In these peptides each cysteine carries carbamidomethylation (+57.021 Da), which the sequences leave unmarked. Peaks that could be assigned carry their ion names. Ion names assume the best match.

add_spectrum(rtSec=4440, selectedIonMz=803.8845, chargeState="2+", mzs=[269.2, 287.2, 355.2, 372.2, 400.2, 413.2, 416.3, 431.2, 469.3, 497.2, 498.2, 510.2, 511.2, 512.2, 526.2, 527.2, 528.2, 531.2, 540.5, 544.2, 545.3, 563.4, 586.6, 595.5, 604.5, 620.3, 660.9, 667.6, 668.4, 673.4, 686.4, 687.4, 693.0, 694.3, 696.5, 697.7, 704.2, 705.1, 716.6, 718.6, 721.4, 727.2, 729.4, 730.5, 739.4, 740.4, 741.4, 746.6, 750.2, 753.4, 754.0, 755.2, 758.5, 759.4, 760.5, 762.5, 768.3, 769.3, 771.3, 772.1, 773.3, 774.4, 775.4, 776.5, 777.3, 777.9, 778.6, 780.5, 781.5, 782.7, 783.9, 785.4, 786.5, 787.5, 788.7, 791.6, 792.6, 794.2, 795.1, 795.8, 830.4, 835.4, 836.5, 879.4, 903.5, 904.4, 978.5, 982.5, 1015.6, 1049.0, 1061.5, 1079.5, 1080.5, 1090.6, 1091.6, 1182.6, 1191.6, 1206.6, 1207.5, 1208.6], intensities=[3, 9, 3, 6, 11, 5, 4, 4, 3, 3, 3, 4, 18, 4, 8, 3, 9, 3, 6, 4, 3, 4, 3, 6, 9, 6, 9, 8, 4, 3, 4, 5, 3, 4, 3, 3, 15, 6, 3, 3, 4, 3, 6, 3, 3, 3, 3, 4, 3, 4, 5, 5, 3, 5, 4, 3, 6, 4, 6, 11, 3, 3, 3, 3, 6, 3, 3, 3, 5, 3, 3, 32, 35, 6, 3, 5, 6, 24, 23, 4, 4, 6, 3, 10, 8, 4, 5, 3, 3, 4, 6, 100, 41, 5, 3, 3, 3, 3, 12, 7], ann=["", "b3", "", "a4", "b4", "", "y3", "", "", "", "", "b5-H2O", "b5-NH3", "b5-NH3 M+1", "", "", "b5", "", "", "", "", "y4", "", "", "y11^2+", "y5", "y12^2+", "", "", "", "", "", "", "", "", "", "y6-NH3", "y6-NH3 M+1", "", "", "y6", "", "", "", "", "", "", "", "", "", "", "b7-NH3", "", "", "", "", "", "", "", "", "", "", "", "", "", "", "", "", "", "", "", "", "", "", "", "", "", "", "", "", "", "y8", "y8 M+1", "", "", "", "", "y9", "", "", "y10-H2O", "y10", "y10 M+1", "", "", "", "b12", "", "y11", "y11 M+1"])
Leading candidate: DGNIQPM(+15.99)GGTGFLQR
Probability: 99%
Mods: oxidation on M7 | Precursor error: -1.6 ppm | Measured neutral mass: 1605.754 Da

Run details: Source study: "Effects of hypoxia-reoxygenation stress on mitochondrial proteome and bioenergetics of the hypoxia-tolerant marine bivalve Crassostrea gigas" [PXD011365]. The material is from Magallana gigas. Recorded for this sample: material: gill mitochondria; extract: phosphoprotein-enriched mitochondrial proteins. Proteins were digested with trypsin. Precursors were fragmented using CID. Fragments were measured at unit resolution, so match them within 0.5 m/z.